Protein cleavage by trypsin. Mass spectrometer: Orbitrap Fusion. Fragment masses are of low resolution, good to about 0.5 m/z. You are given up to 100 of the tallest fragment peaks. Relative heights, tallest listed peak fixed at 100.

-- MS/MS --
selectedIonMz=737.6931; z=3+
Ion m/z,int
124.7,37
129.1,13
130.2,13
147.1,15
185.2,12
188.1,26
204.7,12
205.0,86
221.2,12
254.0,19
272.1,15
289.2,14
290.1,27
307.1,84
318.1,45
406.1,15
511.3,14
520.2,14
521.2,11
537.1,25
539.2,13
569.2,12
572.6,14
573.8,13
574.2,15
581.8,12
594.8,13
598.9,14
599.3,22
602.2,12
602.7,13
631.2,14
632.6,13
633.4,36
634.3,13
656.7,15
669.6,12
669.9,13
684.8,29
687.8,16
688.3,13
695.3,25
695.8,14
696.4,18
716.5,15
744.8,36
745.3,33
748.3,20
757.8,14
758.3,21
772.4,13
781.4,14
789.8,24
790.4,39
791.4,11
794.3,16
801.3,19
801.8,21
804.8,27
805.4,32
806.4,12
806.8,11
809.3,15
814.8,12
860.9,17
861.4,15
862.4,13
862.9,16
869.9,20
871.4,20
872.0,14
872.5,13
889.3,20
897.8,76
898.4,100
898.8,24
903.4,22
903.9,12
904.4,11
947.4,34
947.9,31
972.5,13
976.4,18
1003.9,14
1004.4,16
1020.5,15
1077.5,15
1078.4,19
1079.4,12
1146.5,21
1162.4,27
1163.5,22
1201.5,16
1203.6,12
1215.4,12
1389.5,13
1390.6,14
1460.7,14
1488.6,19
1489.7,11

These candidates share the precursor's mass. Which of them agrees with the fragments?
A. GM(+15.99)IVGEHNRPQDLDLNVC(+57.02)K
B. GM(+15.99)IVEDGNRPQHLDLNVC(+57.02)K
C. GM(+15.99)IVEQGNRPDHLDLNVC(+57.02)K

Option A.

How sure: confident, 99%
Annotation:
- y1, 147.1
- y2, 307.1
- y3, 406.1
- y4, 520.2
- y5, 633.4
- y6, 748.3
- y7, 861.4
- y8, 976.4
- y10, 1201.5
- y13 2+, 805.4
- y13 3+, 537.1
- y15 2+, 898.4
- y16 2+, 947.4
- y17 2+, 1003.9
- y18 2+, 1077.5
- b2, 205.0
- b3, 318.1
- b14 2+, 789.8
- b16 2+, 903.4
- y1-H2O, 129.1
- y2-H2O, 289.2
- a3 or y2-NH3, 290.1
- y5 isotope, 634.3